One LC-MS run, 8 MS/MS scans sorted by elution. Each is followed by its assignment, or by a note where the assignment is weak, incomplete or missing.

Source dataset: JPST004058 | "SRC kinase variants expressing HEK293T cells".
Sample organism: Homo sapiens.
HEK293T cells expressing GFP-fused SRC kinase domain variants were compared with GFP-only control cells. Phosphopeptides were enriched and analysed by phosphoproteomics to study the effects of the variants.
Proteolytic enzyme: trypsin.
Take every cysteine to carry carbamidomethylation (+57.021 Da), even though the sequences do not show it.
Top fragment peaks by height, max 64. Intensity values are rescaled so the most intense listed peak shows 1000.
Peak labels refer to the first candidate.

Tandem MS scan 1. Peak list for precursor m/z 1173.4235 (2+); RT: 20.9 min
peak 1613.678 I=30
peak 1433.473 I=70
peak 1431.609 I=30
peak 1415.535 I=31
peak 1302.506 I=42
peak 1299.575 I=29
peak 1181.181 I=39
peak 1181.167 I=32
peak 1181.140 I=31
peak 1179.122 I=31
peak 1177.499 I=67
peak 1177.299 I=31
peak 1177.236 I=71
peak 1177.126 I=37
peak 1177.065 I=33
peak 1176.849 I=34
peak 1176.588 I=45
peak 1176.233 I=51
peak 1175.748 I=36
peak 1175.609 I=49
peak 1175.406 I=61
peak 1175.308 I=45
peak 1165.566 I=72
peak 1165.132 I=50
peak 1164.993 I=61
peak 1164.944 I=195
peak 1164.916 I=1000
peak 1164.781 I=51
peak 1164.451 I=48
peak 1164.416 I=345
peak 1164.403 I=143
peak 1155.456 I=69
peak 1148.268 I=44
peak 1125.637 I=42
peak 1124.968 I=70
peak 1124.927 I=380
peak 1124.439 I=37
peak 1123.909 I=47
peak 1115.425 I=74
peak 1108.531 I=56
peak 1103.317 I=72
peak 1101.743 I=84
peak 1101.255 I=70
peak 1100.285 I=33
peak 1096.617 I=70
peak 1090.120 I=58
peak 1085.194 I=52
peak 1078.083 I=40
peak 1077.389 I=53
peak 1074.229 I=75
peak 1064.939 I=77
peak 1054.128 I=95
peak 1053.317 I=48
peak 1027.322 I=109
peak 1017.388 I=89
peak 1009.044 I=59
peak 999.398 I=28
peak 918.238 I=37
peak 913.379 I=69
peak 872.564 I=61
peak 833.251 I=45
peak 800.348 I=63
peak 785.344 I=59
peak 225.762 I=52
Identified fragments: 913.379 (y7) | 918.238 (b7) | 1027.322 (b16-NH3++) | 1077.389 (b9-H3PO4) | 1124.439 (precursor-H3PO4++) | 1164.416 (precursor-H2O++) | 1164.916 (precursor-NH3++) | 1299.575 (y10) | 1433.473 (b11)
Match: EFDEDS[Phospho]DEKEEEEDTYEK (confidence 0.60)

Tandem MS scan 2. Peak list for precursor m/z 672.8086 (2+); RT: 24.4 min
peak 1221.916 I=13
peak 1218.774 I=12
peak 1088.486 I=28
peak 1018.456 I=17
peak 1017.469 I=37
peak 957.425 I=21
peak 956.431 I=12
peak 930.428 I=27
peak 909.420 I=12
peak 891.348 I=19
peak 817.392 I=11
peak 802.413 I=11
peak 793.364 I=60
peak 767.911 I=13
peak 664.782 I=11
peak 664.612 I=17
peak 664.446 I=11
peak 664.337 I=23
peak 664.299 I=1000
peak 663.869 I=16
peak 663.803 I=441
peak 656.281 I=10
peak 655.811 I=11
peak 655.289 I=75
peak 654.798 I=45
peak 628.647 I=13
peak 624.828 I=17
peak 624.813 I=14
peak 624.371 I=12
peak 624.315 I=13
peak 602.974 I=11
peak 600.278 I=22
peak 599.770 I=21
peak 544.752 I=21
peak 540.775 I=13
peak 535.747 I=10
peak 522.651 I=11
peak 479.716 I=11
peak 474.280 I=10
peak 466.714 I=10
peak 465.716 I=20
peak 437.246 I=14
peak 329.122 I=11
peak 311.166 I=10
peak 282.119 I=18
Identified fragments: 437.246 (y3) | 465.716 (y6++) | 535.747 (y8-H2O++) | 544.752 (y8++) | 599.770 (y9-H2O++) | 663.803 (precursor-H2O++) | 664.299 (precursor-NH3++) | 793.364 (y5) | 891.348 (b7-NH3) | 930.428 (y6) | 1017.469 (y7) | 1088.486 (y8)
Match: QQASHY[Phospho]LYVR (confidence 0.98)

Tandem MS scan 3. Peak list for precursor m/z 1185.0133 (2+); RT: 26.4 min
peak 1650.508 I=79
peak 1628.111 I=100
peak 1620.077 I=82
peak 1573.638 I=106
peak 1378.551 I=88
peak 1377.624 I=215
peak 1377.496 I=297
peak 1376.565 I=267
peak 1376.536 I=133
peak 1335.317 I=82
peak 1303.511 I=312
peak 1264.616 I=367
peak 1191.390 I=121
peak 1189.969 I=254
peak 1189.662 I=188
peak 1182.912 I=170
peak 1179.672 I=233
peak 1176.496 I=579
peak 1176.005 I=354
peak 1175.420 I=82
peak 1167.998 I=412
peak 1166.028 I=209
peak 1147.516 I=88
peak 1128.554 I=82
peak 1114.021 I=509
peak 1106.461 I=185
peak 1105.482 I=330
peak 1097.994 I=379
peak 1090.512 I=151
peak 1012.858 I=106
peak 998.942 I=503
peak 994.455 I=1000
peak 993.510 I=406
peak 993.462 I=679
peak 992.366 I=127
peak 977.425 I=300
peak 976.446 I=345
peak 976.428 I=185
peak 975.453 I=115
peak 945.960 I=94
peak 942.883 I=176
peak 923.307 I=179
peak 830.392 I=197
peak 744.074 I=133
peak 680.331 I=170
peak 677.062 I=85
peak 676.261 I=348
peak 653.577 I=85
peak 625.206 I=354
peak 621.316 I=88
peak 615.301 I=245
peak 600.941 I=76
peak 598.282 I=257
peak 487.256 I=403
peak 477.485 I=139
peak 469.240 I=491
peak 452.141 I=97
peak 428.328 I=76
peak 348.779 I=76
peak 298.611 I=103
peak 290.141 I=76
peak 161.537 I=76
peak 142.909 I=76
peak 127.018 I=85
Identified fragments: 469.240 (b5-H2O) | 487.256 (b5) | 598.282 (b6-NH3) | 615.301 (b6) | 676.261 (y5) | 830.392 (b8) | 975.453 (b9-H2O) | 976.428 (b9-NH3) | 993.462 (b9) | 1090.512 (b10) | 1097.994 (y19++) | 1176.005 (precursor-H2O++) | 1176.496 (precursor-NH3++) | 1376.565 (y12)
Match: SSAQLQTNYPSSDNSLY[Phospho]TNAK (confidence 0.60) or SSAQLQTNYPSSDNSLYT[Phospho]NAK (confidence 0.25)
Too few site-determining ions to place the modification firmly.

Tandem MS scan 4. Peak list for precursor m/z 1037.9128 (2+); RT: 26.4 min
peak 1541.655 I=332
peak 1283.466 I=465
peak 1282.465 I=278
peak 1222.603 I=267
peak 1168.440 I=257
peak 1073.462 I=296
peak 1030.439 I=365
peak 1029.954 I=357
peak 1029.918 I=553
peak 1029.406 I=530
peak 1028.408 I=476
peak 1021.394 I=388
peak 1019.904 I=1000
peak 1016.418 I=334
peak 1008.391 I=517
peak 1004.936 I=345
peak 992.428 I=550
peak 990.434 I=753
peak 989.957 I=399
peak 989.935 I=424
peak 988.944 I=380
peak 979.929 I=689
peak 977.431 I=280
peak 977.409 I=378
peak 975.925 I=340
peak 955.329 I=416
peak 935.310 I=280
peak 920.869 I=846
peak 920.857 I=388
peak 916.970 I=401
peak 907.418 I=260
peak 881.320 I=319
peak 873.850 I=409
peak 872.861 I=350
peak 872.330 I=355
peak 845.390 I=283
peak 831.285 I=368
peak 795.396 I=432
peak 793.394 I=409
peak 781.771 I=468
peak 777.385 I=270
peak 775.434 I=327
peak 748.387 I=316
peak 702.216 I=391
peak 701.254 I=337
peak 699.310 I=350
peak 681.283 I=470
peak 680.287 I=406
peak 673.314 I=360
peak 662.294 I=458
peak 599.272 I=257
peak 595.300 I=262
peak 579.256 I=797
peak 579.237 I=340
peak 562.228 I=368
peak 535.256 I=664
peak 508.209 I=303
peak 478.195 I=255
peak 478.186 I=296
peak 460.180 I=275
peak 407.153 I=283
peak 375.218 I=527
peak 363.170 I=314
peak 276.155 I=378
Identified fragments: 276.155 (y2) | 363.170 (b3) | 375.218 (y3) | 407.153 (internal YQD) | 460.180 (b4-H2O) | 478.195 (b4) | 535.256 (y4) | 579.237 (b5) | 680.287 (b6) | 907.418 (b8) | 920.869 (y15++) | 977.431 (b9-NH3) | 988.944 (precursor-H3PO4++) | 1029.406 (precursor-NH3++) | 1168.440 (y9) | 1282.465 (y10)
Match: AYQDTTLNSSSEY[Phospho]CVEK (confidence 0.55) or AYQDTTLNSSS[Phospho]EYCVEK (confidence 0.20) or AYQDTTLNSS[Phospho]SEYCVEK (confidence 0.10)
Too few site-determining ions to place the modification firmly.

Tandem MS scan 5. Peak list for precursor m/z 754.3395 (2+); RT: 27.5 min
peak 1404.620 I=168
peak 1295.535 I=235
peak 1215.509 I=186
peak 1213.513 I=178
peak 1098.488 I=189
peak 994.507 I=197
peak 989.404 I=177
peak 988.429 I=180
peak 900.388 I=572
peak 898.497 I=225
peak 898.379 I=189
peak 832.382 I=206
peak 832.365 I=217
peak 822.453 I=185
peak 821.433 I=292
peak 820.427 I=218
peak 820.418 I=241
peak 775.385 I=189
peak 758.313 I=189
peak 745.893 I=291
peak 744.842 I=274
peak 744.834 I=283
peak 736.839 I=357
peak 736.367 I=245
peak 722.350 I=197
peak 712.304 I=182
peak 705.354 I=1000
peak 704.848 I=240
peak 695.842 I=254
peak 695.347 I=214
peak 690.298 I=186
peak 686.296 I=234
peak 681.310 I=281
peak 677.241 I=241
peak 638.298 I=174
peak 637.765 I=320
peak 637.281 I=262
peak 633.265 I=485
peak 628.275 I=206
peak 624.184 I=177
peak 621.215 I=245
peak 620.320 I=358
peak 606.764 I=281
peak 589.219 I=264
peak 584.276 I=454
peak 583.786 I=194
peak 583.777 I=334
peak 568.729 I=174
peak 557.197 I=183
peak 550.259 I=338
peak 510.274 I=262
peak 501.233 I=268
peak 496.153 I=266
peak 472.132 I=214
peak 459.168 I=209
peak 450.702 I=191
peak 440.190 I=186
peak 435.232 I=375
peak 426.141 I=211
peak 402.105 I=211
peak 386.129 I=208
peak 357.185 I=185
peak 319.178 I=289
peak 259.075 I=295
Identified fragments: 459.168 (b3) | 606.764 (b10-H2O++) | 637.281 (y5) | 705.354 (precursor-H3PO4++) | 736.367 (y6) | 1213.513 (b10-NH3)
Match: S[Phospho]KYEIAVETEMK (confidence 0.70) or SKY[Phospho]EIAVETEMK (confidence 0.20)
Too few site-determining ions to place the modification firmly.

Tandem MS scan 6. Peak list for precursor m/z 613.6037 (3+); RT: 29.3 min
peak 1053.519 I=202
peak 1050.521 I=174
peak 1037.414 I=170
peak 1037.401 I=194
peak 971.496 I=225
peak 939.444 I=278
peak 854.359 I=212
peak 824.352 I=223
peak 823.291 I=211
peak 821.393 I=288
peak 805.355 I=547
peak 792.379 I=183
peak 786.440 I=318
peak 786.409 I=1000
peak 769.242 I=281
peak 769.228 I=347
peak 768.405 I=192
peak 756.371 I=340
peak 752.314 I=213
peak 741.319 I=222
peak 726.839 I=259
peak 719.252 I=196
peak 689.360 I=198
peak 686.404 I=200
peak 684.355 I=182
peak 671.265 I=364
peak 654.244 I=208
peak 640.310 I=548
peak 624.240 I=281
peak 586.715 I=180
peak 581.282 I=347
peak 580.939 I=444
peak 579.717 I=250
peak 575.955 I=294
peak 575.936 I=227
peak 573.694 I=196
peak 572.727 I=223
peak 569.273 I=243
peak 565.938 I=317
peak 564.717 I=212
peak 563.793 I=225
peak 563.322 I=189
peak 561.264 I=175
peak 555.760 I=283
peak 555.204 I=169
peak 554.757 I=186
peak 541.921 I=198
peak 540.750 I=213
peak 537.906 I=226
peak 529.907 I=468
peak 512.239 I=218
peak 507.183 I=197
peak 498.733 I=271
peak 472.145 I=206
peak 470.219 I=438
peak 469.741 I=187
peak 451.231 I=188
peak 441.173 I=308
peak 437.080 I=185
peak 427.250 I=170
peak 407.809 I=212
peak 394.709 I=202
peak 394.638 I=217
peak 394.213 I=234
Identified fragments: 580.939 (precursor-H3PO4+++) | 640.310 (internal PEHYI) | 671.265 (b6-H3PO4) | 689.360 (y5) | 741.319 (b13-H3PO4++) | 756.371 (y13-NH3++) | 768.405 (y6-H2O) | 769.242 (b6) | 786.409 (y6) | 971.496 (y8) | 1053.519 (y9-NH3)
Match: T[Phospho]ESNQEVANPEHYIK (confidence 0.55) or TES[Phospho]NQEVANPEHYIK (confidence 0.35)
Too few site-determining ions to place the modification firmly.

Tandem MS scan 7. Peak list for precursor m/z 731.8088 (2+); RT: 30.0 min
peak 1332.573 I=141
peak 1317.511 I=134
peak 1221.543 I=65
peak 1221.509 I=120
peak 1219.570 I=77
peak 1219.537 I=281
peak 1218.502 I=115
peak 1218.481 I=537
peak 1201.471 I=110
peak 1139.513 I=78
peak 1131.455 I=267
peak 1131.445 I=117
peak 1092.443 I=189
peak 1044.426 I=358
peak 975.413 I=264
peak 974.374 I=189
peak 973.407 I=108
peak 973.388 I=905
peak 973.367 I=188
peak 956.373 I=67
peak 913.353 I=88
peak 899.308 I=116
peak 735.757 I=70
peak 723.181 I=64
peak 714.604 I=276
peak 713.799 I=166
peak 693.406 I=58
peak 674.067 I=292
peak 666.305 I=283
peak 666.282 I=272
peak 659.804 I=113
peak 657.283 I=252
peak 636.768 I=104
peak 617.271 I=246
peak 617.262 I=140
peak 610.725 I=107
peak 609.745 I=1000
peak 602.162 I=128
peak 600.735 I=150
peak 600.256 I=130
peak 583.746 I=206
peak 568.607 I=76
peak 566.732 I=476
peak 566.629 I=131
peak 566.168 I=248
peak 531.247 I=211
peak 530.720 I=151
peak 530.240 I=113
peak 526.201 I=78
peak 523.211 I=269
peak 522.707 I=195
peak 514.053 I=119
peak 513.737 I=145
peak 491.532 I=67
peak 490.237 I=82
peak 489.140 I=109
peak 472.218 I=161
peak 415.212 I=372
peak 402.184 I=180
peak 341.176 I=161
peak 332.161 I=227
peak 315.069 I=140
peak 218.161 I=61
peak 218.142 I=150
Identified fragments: 332.161 (b3) | 415.212 (y3) | 472.218 (b5-H2O) | 489.140 (internal SSAY[Phospho]) | 490.237 (b5) | 522.707 (y8++) | 530.240 (y4) | 600.256 (y5-NH3) | 600.735 (y10-H2O++) | 609.745 (y10++) | 617.271 (y5) | 657.283 (y11-H2O++) | 666.282 (y11++) | 956.373 (y7-NH3) | 973.388 (y7) | 1044.426 (y8) | 1131.455 (y9) | 1201.471 (y10-NH3) | 1218.481 (y10)
Match: MLSSAY[Phospho]ISDHMK (confidence 0.99)

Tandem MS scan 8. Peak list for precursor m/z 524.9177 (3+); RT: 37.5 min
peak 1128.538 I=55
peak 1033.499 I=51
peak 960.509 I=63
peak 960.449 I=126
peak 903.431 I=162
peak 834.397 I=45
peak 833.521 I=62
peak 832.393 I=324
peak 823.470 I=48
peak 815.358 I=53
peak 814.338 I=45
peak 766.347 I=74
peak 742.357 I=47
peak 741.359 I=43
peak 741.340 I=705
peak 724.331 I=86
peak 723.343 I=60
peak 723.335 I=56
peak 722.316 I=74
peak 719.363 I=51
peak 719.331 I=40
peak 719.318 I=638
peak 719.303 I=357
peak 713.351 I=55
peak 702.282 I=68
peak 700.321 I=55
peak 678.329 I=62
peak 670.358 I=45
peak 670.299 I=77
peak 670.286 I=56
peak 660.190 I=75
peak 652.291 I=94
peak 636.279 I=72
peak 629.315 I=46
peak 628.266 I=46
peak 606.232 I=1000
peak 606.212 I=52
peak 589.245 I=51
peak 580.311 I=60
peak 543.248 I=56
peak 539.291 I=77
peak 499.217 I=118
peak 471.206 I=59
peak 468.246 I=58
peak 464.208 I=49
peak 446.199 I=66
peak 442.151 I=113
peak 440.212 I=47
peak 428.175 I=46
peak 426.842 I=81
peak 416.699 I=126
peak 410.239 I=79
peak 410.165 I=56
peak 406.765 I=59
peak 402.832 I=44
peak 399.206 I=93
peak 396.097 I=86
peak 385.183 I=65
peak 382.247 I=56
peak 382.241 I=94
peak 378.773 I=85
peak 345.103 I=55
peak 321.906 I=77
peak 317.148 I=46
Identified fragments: 410.239 (internal PAGAI) | 416.699 (y6++) | 606.232 (y4) | 652.291 (b7-H2O) | 670.299 (b7) | 702.282 (y5-NH3) | 719.318 (y5) | 723.335 (b8-H2O) | 741.340 (b8) | 815.358 (y6-NH3) | 832.393 (y6) | 903.431 (y7) | 960.449 (y8) | 1128.538 (y10)
Match: ELSDPAGAIIY[Phospho]TSR (confidence 0.90)